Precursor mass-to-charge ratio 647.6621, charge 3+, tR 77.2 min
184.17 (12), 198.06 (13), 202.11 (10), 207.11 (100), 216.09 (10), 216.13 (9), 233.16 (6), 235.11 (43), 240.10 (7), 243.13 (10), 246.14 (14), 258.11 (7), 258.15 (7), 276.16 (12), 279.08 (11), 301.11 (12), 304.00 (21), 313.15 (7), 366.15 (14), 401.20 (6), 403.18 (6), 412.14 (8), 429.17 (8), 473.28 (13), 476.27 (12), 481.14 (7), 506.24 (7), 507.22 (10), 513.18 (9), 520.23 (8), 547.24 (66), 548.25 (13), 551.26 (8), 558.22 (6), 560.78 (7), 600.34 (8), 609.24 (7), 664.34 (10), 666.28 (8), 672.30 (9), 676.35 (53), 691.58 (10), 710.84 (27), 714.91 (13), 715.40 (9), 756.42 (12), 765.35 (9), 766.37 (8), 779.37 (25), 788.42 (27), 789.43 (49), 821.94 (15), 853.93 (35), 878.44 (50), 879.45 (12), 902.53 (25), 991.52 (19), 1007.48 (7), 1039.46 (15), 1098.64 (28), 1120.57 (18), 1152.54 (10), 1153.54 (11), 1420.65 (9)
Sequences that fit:
- SFMM[Oxidation]SDKPVLLEASLEK: firm
PTMs: oxidation on M4; Molecular formula: C85H141N19O28S2; Calculated monoisotopic mass: 1939.9635 Da; Precursor mass error: +0.5 ppm; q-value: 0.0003; From protein: Arrestin 3a, retinal (X-arrestin) isoform X1 (arr3a, A0AC58GJK7); Position in protein: 257-273; Taxon: Danio rerio; Precursor neutral mass: 1939.964 Da
Assignments: 207.11 = a(2); 235.11 = b(2); 243.13 = internal LE; 258.15 = y(2)-H2O; 276.16 = y(2); 279.08 = internal MM[Oxidation]; 366.15 = b(3); 401.20 = internal LEAS; 476.27 = y(4); 481.14 = internal MM[Oxidation]SD; 513.18 = b(4); 520.23 = b(9)++; 676.35 = y(6); 714.91 = y(13)++; 756.42 = y(14)-CH4SO++; 788.42 = y(14)++; 789.43 = y(7); 821.94 = y(15)-CH4SO++; 853.93 = y(15)++; 902.53 = y(8); 1039.46 = b(9); 1098.64 = y(10); 1152.54 = b(10); 1153.54 = b(10) isotope

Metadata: The specimen is from Danio rerio. Recorded for this sample: material: photoreceptor outer segments (retina); genotype: wild type sibling; time: adult, 5 months; extract: sucrose gradient enriched outer segments. The peptides result from digestion with trypsin. The measurements used Q Exactive HF as the mass spectrometer and HCD for fragmentation.